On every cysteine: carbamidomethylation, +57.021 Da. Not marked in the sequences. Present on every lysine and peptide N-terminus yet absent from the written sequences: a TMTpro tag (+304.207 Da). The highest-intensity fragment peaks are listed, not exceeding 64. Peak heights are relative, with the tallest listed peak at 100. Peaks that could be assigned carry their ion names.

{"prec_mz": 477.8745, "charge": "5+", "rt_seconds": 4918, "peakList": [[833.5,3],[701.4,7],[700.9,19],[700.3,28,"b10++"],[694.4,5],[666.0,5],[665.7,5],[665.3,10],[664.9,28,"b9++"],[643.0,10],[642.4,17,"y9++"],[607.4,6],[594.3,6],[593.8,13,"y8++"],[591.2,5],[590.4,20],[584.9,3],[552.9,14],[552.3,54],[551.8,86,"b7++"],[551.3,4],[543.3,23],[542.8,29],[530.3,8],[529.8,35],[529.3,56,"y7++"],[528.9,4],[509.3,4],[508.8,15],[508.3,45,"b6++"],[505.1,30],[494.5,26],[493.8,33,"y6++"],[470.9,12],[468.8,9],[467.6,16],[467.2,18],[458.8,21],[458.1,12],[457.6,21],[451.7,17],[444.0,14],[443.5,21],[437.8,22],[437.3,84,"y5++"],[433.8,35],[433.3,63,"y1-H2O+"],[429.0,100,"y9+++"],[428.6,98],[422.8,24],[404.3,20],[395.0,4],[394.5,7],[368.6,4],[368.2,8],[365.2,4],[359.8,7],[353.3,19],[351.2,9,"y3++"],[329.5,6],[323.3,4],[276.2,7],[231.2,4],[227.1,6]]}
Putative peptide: HFVDLVSPEALGDLHK
Confidence: 99%
Alternatives: -
PTMs: only the fixed ones
Formula: C97[13C]14H175N23[15N]4O30
Monoisotopic mass: 2384.3349 Da
Share of listed intensity explained: 41%
Bond coverage: 7 of 15
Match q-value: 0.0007
Species: Streptomyces formicae
Observed mass: 2384.336 Da
Residues the ladder does not order: H1-V6, G12-D13, L14-K16

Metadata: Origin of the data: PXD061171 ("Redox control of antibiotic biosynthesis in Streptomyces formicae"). The analysed material came from Streptomyces formicae. Recorded for this sample: material: whole-cell biomass; medium: SFM agar; time: 5 days growth. enzyme=trypsin. Spectra were recorded on Orbitrap Eclipse using CID fragmentation. MS2 resolution: low (0.5 m/z tolerance).